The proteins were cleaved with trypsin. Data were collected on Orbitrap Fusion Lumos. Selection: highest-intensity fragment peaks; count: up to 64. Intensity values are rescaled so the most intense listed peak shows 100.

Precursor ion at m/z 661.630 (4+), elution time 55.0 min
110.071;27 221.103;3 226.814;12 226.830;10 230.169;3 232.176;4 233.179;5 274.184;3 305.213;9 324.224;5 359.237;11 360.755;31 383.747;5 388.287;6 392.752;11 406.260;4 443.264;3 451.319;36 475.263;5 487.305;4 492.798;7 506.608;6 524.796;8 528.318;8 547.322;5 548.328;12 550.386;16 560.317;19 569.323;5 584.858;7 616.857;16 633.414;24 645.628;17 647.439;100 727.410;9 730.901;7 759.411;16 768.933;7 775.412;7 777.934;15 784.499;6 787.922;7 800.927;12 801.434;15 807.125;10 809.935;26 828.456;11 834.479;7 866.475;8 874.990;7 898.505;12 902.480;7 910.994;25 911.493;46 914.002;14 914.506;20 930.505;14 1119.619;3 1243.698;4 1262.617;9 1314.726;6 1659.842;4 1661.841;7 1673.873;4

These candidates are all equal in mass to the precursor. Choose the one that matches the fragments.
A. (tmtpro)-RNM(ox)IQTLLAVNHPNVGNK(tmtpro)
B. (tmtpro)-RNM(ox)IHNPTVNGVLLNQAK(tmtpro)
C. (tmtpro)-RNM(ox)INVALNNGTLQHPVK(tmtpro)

C: (tmtpro)-RNM(ox)INVALNNGTLQHPVK(tmtpro). b and y ion matches: 1 for A, 1 for B and 16 for C.

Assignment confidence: 0.99
Assignments: {"647.439": "y3", "451.319": "y1", "110.071": "immonium H", "809.935": "b12^2+", "560.317": "b7^2+", "645.628": "precursor-CH4SO^4+", "550.386": "y2", "616.857": "b8^2+", "759.411": "b11^2+", "801.434": "b12-H2O^2+ 13C", "930.505": "b14^2+", "800.927": "b12-H2O^2+", "392.752": "y4^2+", "305.213": "intact tag", "524.796": "b6^2+", "866.475": "b13^2+", "730.901": "b10^2+", "784.499": "y4", "324.224": "y3^2+", "475.263": "b5^2+", "1119.619": "b7"}